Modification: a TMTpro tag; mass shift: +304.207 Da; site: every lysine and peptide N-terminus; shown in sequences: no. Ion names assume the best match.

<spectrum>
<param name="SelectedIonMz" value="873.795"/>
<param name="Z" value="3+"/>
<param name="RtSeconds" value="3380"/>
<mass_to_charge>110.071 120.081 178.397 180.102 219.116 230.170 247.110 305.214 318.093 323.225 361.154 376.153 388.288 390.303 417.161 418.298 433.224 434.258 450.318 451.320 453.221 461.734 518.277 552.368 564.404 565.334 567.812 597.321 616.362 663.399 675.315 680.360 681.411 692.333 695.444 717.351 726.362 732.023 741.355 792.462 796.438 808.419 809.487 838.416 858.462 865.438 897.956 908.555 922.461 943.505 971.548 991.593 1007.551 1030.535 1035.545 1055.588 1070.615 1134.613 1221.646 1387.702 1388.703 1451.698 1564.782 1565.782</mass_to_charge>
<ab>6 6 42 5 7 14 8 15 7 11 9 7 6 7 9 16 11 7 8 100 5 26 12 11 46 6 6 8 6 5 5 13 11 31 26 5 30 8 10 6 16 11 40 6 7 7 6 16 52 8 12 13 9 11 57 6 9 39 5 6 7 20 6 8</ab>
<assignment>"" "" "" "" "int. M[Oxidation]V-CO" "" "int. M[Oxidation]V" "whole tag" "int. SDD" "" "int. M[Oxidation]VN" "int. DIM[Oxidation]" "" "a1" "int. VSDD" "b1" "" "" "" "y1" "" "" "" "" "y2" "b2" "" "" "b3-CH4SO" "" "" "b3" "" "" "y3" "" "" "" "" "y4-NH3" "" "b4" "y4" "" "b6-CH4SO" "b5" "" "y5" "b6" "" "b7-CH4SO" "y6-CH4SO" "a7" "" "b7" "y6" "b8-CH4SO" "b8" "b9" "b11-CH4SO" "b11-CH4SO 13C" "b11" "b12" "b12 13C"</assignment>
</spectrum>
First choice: IM[Oxidation]DQGGLVSDDIM[Oxidation]VNMIK
Match confidence: almost certain, 99%
Mods: oxidation on M2 and oxidation on M13; Chemical formula: C99[13C]14H193N23[15N]4O36S3; Calculated monoisotopic mass: 2618.3615 Da; Backbone bonds with an ion: 16 of 17; From protein: Adenylate kinase (ADK1, P07170)

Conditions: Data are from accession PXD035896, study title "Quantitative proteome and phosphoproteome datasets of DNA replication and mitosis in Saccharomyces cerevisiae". This one is from Saccharomyces cerevisiae. The study profiles proteome and phosphoproteome changes during S-phase progression and mitotic arrest in budding yeast. Triplicate cultures were synchronized in G1 with alpha factor and released into fresh medium (harvested at 30 and 40 min, early and late S-phase) or into nocodazole (harvested at 90 min, mitotic arrest). Samples were multiplexed with TMT isobaric tags. The sample: strain: W303; material: cells; genotype: wild type; medium: YEPD (yeast extract, peptone, glucose); method: TMT isobaric labelling. Enzyme used for proteolysis: trypsin. Frag. method: HCD.